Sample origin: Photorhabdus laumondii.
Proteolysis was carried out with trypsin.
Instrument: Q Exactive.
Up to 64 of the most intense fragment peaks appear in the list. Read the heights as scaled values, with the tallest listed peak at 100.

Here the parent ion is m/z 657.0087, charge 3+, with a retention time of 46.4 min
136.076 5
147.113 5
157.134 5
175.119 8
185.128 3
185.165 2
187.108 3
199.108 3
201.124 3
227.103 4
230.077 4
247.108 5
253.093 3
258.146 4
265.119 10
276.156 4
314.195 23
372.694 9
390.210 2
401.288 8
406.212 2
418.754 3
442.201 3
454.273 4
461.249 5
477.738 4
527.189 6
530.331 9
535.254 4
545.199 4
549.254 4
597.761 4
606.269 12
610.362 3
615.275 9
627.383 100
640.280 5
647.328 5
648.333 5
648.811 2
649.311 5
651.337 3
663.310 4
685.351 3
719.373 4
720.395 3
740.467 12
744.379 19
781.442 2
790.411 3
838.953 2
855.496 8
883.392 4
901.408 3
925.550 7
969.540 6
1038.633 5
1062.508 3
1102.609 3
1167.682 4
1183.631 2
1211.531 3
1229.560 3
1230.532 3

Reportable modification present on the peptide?
The answer is no.

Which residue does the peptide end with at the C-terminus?
R (arginine).

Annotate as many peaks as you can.
136.076 = imm. Y, 175.119 = y1, 199.108 = int. PE-28, 227.103 = int. PE, 230.077 = int. ND, 253.093 = int. DH, 265.119 = a2, 314.195 = y5^2, 401.288 = y3, 442.201 = b7-18^2, 527.189 = b4-18, 530.331 = y4, 545.199 = b4, 549.254 = b9-17^2, 606.269 = b10-18^2, 610.362 = y5-17, 615.275 = b10^2, 627.383 = y5, 640.280 = b5-18, 651.337 = parent-17^3, 663.310 = b11-17^2, 740.467 = y6, 781.442 = y13^2, 838.953 = y14^2, 855.496 = y7, 883.392 = b7-18, 901.408 = b7, 969.540 = y8, 1183.631 = y10, 1211.531 = b10-18

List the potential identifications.
EYDHIKDVNDLPELLR
Estimated confidence: 99%

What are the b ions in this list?
b4, b7 and b10.